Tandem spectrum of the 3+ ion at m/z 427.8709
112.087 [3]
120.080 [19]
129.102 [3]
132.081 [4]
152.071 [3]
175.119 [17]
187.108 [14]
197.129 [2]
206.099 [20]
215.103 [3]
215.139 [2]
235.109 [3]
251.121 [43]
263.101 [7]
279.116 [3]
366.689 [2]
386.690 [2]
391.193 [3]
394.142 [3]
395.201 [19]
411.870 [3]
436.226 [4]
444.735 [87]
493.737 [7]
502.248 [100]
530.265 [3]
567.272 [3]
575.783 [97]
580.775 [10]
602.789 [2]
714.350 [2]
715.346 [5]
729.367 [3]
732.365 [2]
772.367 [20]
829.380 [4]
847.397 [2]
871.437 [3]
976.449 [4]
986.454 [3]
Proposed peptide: MFDVGGQRSER (confident)
Modified residues: none; Precursor mass error: -1.8 ppm; Backbone bonds with an ion: 7 of 10; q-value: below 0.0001; Neutral mass: 1280.591 Da; Stretches of unproven order: G6-R8, S9-E10
Fragment matches: y1 175.119, y3 391.193, y6++ 366.689, y7++ 395.201, y8++ 444.735, y9++ 502.248, y10++ 575.783, b2 279.116, b3 394.142, y4-NH3 530.265, y6-NH3 715.346, y7-NH3 772.367, y7-NH3++ 386.690, y8-NH3 871.437, y8-NH3++ 436.226, y9-NH3++ 493.737, y10-NH3++ 567.272, a2 251.121, internal-DV-CO 187.108, internal-DV 215.103, internal-FD-CO 235.109, internal-FD 263.101, imm(R-NH3) 112.087, imm(F) 120.080

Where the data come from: The study covers Homo sapiens and Mus musculus. Experimental condition: strain: C57BL/6; material: cerebellum; genotype: wild type; extract: whole tissue lysate (8 M urea); method: Orbitrap Exploris 480. Protein digestion was performed with trypsin. Fragmentation was done with HCD.